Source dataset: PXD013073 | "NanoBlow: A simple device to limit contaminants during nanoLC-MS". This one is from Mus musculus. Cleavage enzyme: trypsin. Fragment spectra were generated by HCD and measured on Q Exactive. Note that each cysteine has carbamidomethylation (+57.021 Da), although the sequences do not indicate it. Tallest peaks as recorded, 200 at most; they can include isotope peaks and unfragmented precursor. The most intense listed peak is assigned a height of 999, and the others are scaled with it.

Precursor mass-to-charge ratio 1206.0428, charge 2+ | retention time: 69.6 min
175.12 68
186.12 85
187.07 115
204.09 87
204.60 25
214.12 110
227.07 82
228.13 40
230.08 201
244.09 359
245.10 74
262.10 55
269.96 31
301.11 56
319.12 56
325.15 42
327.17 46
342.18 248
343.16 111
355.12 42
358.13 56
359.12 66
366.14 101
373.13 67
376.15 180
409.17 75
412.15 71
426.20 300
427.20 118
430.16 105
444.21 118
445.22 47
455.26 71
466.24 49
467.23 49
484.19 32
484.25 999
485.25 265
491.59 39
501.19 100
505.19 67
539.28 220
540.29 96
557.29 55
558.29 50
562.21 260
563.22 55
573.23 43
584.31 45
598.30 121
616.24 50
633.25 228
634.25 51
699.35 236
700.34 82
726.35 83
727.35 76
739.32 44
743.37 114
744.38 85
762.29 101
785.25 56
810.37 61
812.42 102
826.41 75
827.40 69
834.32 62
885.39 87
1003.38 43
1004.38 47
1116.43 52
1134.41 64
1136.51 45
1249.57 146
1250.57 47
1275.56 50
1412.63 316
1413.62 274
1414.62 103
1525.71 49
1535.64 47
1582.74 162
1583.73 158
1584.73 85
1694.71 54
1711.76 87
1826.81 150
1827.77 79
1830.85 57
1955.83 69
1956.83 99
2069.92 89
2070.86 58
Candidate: NVQLEDEGIYNCYITNPPDR at M+1
Probability correct: 0.40
Also possible: anything else, probability 0.60
Peak assignments: 175.12 y1, 186.12 a2, 214.12 b2, 325.15 b3-NH3, 342.18 b3, 455.26 b4, 466.24 y4-H2O, 467.23 y4-NH3, 484.25 y4, 485.25 y4 M+1, 584.31 b5, 598.30 y5, 699.35 y6, 700.34 y6 M+1, 810.37 b7-H2O, 812.42 y7, 885.39 b8, 1249.57 y10, 1250.57 y10 M+1, 1412.63 y11, 1525.71 y12, 1582.74 y13, 1583.73 y13 M+1, 1584.73 y13 M+2, 1694.71 b14-NH3, 1711.76 b14, 1826.81 y15, 1955.83 y16, 1956.83 y16 M+1